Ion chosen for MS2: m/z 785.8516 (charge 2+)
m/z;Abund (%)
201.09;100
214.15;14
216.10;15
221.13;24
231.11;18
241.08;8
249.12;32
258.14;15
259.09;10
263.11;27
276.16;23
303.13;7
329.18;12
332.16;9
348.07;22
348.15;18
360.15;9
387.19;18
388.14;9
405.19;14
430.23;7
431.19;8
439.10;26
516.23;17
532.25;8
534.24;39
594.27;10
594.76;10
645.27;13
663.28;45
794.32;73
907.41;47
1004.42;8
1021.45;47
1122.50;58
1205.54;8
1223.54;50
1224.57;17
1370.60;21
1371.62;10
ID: AEFTTNLMEEEEK
Confidence: very high
Runners-up: none found
Modifications: none | Chemical formula: C66H103N15O27S | Calculated mass: 1569.6869 Da | Intensity explained: 72% | From protein: Myosin-9 (Myh9, A0A8J8XU90) | Protein positions: 1023-1035 | Specificity: one end was not made by the enzyme
Fragment ions:
* 201.09 = b2
* 241.08 = internal EE-H2O
* 258.14 = y2-H2O
* 259.09 = internal EE
* 276.16 = y2
* 329.18 = internal TNL
* 348.15 = b3
* 387.19 = y3-H2O
* 405.19 = y3
* 430.23 = internal TTNL
* 431.19 = b4-H2O
* 516.23 = y4-H2O
* 532.25 = b5-H2O
* 534.24 = y4
* 645.27 = y5-H2O
* 663.28 = y5
* 794.32 = y6
* 907.41 = y7
* 1004.42 = y8-NH3
* 1021.45 = y8
* 1122.50 = y9
* 1205.54 = y10-H2O
* 1223.54 = y10
* 1370.60 = y11

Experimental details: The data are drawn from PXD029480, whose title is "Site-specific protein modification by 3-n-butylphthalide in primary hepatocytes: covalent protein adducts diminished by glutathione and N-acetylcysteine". Taxon: Rattus norvegicus. The peptides result from digestion with trypsin. Analysis was carried out on Q Exactive HF-X.